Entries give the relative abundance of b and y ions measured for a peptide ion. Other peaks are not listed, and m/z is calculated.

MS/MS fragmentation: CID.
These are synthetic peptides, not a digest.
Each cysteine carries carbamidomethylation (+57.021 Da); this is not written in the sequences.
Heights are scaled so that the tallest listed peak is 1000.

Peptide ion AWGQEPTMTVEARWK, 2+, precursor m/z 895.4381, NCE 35
258.124; 19 b2,
315.145; 28 b3,
333.192; 24 y2,
443.204; 30 b4,
445.248; 2 y7++,
489.293; 49 y3,
560.330; 173 y4,
561.292; 49 y9++,
572.246; 106 b5,
609.819; 99 y10++,
669.299; 9 b6,
674.340; 49 y11++,
689.373; 172 y5,
729.346; 63 b13++,
738.369; 50 y12++,
766.880; 531 y13++,
770.347; 33 b7,
788.441; 123 y6,
822.385; 51 b14++,
859.920; 124 y14++,
889.489; 74 y7,
901.387; 18 b8,
1002.435; 31 b9,
1020.530; 76 y8,
1101.503; 30 b10,
1121.577; 39 y9,
1218.630; 1000 y10,
1230.546; 48 b11,
1301.583; 18 b12,
1347.673; 167 y11,
1457.684; 59 b13,
1475.731; 7 y12,
1532.753; 59 y13,
1643.763; 16 b14

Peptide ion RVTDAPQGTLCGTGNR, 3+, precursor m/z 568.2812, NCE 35
175.119; 19 y1,
179.116; 2 b3++,
224.119; 6 y4++,
236.629; 9 b4++,
256.177; 12 b2,
272.148; 25 b5++,
289.162; 56 y2,
320.674; 17 b6++,
332.645; 147 y6++,
346.183; 190 y3,
357.224; 20 b3,
384.704; 78 b7++,
389.187; 66 y7++,
413.214; 98 b8++,
439.711; 46 y8++,
447.231; 101 y4,
463.738; 351 b9++,
468.222; 166 y9++,
472.251; 72 b4,
504.252; 544 y5,
520.280; 754 b10++,
532.251; 220 y10++,
543.289; 405 b5,
580.777; 152 y11++,
600.296; 653 b11++,
616.296; 29 y12++,
628.806; 159 b12++,
640.341; 31 b6,
664.283; 1000 y6,
673.810; 27 y13++,
679.330; 422 b13++,
707.841; 156 b14++,
724.333; 24 y14++,
764.862; 151 b15++,
768.400; 185 b7,
773.868; 34 y15++,
777.367; 141 y7,
825.421; 30 b8,
878.415; 49 y8,
926.469; 89 b9,
935.436; 66 y9,
1039.553; 86 b10,
1063.495; 8 y10,
1199.584; 3 b11

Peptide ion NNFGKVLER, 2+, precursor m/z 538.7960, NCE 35
175.119; 116 y1,
229.093; 274 b2,
281.143; 1 b5++,
304.162; 134 y2,
322.708; 17 y5++,
351.219; 23 y6++,
376.162; 310 b3,
417.246; 443 y3,
424.753; 421 y7++,
433.183; 92 b4,
451.740; 2 b8++,
481.775; 535 y8++,
516.314; 879 y4,
561.278; 27 b5,
644.409; 164 y5,
660.346; 81 b6,
701.430; 1000 y6,
773.430; 38 b7,
848.499; 533 y7,
902.473; 116 b8,
962.542; 9 y8

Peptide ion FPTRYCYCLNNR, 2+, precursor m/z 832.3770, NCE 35
245.128; 15 b2,
289.162; 34 y2,
346.176; 33 b3,
403.205; 108 y3,
413.189; 12 b6++,
420.195; 9 y6++,
500.210; 14 y7++,
502.277; 221 b4,
516.289; 173 y4,
574.736; 38 b8++,
581.742; 16 y8++,
631.278; 47 b9++,
659.793; 212 y9++,
665.341; 104 b5,
676.320; 275 y5,
688.300; 63 b10++,
710.316; 150 y10++,
745.321; 66 b11++,
758.843; 155 y11++,
825.371; 126 b6,
839.383; 320 y6,
988.435; 210 b7,
999.414; 499 y7,
1148.465; 194 b8,
1162.477; 1000 y8,
1261.549; 271 b9,
1318.578; 9 y9,
1375.592; 197 b10,
1419.626; 13 y10,
1489.635; 340 b11,
1516.678; 3 y11

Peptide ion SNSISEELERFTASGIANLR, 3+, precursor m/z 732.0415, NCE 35
237.145; 5 y4++,
288.203; 50 y2,
289.114; 40 b3,
322.198; 37 y6++,
365.714; 53 y7++,
401.233; 24 y8++,
402.198; 308 b4,
402.246; 308 y3,
473.283; 769 y4,
489.230; 40 b5,
525.291; 36 y10++,
573.275; 233 b10++,
586.367; 471 y5,
603.341; 317 y11++,
618.273; 169 b6,
643.389; 934 y6,
667.862; 612 y12++,
697.333; 712 b12++,
724.404; 158 y13++,
747.316; 27 b7,
776.368; 476 b14++,
788.926; 81 y14++,
801.458; 622 y8,
804.879; 311 b15++,
853.447; 330 y15++,
860.400; 60 b8,
861.421; 668 b16++,
896.939; 1000 b17++,
896.963; 1000 y16++,
902.505; 271 y9,
953.505; 308 y17++,
953.961; 308 b18++,
989.442; 220 b9,
997.021; 455 y18++,
1010.503; 106 b19++,
1049.574; 87 y10,
1145.543; 78 b10,
1205.675; 63 y11,
1292.612; 22 b11,
1334.718; 17 y12,
1393.659; 23 b12,
1464.697; 14 b13,
1608.750; 3 b15,
1705.887; 3 y15

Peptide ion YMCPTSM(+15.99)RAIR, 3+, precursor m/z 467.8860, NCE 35
175.119; 15 y1,
180.124; 1 y3++,
258.174; 5 y4++,
288.203; 2 y2,
295.111; 65 b2,
331.692; 3 y5++,
359.240; 5 y3,
375.208; 11 y6++,
425.732; 14 y7++,
455.142; 94 b3,
474.258; 184 y8++,
515.341; 2 y4,
522.209; 28 b8++,
552.195; 2 b4,
554.273; 1000 y9++,
614.270; 5 b10++,
619.794; 72 y10++,
653.242; 5 b5,
662.377; 3 y5,
740.274; 1 b6,
749.409; 4 y6,
850.456; 1 y7,
1107.540; 1 y9